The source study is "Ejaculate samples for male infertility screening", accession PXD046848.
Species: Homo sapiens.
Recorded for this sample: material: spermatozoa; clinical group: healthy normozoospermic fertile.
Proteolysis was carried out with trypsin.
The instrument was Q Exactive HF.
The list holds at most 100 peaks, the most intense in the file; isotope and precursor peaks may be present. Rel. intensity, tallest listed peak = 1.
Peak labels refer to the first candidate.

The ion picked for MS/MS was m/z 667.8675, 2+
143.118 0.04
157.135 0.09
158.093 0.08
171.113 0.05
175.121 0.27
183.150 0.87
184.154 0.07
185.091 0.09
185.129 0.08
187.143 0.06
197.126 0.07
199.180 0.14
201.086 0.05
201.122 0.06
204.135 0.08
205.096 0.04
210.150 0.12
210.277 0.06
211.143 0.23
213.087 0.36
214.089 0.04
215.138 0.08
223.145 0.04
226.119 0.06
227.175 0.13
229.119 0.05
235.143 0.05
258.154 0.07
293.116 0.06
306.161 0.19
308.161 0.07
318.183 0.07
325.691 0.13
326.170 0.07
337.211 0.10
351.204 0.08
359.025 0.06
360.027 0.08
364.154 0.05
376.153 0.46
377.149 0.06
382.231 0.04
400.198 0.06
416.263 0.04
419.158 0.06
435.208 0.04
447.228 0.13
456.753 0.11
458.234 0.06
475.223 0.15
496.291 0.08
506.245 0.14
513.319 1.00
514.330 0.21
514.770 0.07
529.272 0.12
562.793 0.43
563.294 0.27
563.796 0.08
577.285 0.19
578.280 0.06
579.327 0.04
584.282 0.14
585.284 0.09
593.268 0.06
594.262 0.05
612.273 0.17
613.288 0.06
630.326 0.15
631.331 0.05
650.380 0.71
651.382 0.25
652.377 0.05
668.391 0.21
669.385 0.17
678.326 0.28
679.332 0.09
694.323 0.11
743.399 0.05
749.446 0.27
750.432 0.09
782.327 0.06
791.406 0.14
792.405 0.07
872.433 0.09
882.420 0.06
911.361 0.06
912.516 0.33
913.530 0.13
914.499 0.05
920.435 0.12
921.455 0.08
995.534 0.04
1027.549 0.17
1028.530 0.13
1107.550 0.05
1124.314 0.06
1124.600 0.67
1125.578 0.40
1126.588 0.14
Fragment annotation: [(158.093, "y1-NH3"), (175.121, "y1"), (183.150, "a2"), (184.154, "a2 13C"), (211.143, "b2"), (213.087, "internal PD"), (214.089, "internal PD 13C"), (226.119, "internal PQ"), (325.691, "y5^2+"), (376.153, "internal PDY"), (400.198, "internal YVH"), (416.263, "y3"), (456.753, "y7^2+"), (475.223, "internal PDYV"), (496.291, "y4-NH3"), (513.319, "y4"), (562.793, "y9^2+"), (563.294, "y9^2+ 13C"), (563.796, "y9^2+ 13C2"), (650.380, "y5"), (651.382, "y5 13C"), (749.446, "y6"), (912.516, "y7"), (1027.549, "y8"), (1107.550, "y9-NH3"), (1124.600, "y9")]
Peptide call: PLPDYVHPQLR (prob. 0.99)
Mods: none
Molecular formula: C62H95N17O16
Theoretical neutral mass: 1333.7143 Da
Intensity explained: 51%
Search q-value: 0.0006
Protein match: Armadillo repeat-containing protein 12 (ARMC12, Q5T9G4)
Position in protein: 178-188
Measured neutral mass: 1333.720 Da
Specificity: one end was not made by the enzyme
Order taken from the database: P1-L2, Q9-L10